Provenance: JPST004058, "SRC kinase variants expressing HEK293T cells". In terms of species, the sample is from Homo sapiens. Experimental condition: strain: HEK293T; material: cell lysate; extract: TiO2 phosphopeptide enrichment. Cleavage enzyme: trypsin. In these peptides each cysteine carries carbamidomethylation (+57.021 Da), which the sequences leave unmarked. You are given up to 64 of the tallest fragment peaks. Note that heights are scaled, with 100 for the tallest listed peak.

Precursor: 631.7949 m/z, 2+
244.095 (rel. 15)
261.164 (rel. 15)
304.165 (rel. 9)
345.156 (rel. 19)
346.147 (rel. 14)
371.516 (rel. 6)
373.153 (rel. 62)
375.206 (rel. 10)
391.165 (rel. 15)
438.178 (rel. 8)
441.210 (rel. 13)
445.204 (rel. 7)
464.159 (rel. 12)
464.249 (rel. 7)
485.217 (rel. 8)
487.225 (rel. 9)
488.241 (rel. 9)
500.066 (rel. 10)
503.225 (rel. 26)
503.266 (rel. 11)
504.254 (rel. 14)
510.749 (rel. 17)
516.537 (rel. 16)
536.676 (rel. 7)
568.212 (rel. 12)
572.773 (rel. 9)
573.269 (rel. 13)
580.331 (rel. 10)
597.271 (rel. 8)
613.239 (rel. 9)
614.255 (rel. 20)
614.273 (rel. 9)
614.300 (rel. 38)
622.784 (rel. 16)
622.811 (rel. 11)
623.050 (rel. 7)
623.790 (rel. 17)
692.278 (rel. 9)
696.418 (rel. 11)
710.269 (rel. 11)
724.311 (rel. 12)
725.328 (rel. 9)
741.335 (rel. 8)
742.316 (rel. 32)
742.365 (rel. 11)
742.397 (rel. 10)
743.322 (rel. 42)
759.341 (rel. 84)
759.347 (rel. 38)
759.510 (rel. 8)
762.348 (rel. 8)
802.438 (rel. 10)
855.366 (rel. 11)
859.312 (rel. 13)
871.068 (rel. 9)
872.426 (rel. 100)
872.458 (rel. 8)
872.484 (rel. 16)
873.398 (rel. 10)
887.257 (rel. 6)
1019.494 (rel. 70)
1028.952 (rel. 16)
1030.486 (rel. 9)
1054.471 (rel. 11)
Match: ENFLQQLY(+79.97)K (99%)
PTMs: phosphorylation on Y8 | Formula: C55H84N13O19P | Calculated mass: 1261.5744 Da | Precursor error: +0.7 ppm | Cleavages seen: 4 of 8 | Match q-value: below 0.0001 | Protein match: AT-rich interactive domain-containing protein 4B (ARID4B, Q4LE39) | Protein's organism: Homo sapiens | Order taken from the database: E1-N2, L7-K9
Explained peaks: 244.095 b2, 373.153 b3-H2O, 375.206 internal NFL, 391.165 b3, 485.217 y3-H2O, 487.225 b4-NH3, 503.225 y3, 503.266 internal NFLQ, 504.254 b4, 613.239 internal QQLY(+79.97), 614.255 y4-NH3, 614.300 b5-H2O, 622.784 parent-H2O^2, 742.316 y5-NH3, 742.365 b6-H2O, 743.322 b6-NH3, 759.347 y5, 872.426 y6, 1019.494 y7